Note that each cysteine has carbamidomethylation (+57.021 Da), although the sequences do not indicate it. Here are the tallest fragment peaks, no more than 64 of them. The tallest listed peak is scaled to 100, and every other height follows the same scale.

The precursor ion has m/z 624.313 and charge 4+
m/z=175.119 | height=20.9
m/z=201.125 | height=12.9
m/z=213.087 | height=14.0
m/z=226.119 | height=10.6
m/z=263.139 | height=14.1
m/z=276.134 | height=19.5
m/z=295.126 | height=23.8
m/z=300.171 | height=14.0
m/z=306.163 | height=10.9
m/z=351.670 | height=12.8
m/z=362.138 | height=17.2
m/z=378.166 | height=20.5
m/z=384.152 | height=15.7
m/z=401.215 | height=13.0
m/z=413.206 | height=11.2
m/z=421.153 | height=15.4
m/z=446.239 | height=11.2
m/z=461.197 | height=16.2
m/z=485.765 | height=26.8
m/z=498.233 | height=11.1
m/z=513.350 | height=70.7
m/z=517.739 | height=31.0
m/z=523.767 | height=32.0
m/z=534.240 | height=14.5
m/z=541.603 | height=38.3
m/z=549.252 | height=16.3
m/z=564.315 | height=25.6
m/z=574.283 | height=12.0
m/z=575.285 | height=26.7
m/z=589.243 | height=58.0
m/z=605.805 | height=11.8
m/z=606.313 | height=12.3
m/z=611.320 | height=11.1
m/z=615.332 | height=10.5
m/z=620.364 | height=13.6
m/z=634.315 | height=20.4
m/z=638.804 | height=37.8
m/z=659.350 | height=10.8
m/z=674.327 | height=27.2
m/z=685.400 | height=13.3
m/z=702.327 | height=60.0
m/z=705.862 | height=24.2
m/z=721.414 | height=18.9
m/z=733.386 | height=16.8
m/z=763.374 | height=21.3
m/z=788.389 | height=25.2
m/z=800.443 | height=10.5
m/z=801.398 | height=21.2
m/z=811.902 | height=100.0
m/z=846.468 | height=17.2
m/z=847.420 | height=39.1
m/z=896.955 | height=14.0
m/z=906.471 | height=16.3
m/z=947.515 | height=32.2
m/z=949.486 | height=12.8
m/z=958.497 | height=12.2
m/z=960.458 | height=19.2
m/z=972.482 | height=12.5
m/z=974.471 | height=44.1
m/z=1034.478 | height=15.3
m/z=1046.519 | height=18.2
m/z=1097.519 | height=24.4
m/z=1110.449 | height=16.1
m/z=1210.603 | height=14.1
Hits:
- PAPYCIVAPDTVIHCDGDPIKR (confidence 0.99)
Chemical formula: C109H172N30O33S2 | Theoretical neutral mass: 2493.2145 Da | Bonds covered: 12 of 21 | Organism: Psylliodes chrysocephalus | Specificity: one end was not made by the enzyme
Fragment matches:
175.119	y1
201.125	internal TV
213.087	internal PD
413.206	internal PDTV
421.153	internal PYC
513.350	y4
534.240	internal PYCI
541.603	y14+++
589.243	b5
605.805	y10++
685.400	y6
702.327	b6
705.862	y12++
763.374	y13++
801.398	b7
811.902	y14++
847.420	y15++
896.955	y16++
960.458	y8
1097.519	y9
1210.603	y10

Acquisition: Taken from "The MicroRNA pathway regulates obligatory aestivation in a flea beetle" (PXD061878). Sample species: Psylliodes chrysocephalus. Conditions of this sample: material: whole body, adult females (pool of 4). Peptides were generated by digestion with trypsin. Instrument used: Q Exactive. Fragmentation used: HCD.